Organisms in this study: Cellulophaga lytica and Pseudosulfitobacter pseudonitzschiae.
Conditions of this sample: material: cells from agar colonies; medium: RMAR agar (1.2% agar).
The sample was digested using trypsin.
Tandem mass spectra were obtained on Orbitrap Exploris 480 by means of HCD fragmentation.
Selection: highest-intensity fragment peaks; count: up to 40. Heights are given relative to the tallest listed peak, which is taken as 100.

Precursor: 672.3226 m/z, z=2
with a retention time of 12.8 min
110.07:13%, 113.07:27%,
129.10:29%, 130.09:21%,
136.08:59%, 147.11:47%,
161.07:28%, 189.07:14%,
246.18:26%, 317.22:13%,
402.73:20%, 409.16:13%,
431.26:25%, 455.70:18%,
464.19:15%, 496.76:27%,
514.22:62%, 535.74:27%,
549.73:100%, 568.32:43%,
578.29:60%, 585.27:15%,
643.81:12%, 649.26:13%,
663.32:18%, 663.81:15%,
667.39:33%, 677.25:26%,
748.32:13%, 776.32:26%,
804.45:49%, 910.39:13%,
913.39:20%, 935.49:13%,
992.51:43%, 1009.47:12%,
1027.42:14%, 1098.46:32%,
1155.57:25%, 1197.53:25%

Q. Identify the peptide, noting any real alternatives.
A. {"GMYGMHVHNAVK": "99%"}

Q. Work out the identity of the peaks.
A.
- y1, 147.11
- y2, 246.18
- y3, 317.22
- y4, 431.26
- y5, 568.32
- y6, 667.39
- y7, 804.45
- y7++, 402.73
- y8, 935.49
- y9, 992.51
- y9++, 496.76
- y10, 1155.57
- y10++, 578.29
- y11++, 643.81
- b2, 189.07
- b4, 409.16
- b6, 677.25
- b7, 776.32
- b8, 913.39
- b9, 1027.42
- b9++, 514.22
- b10, 1098.46
- b10++, 549.73
- b11, 1197.53
- y1-H2O, 129.10
- y1-NH3, 130.09
- a2, 161.07
- a6, 649.26
- a7, 748.32
- precursor-H2O++, 663.32
- precursor-NH3++, 663.81
- imm(H), 110.07
- imm(Y), 136.08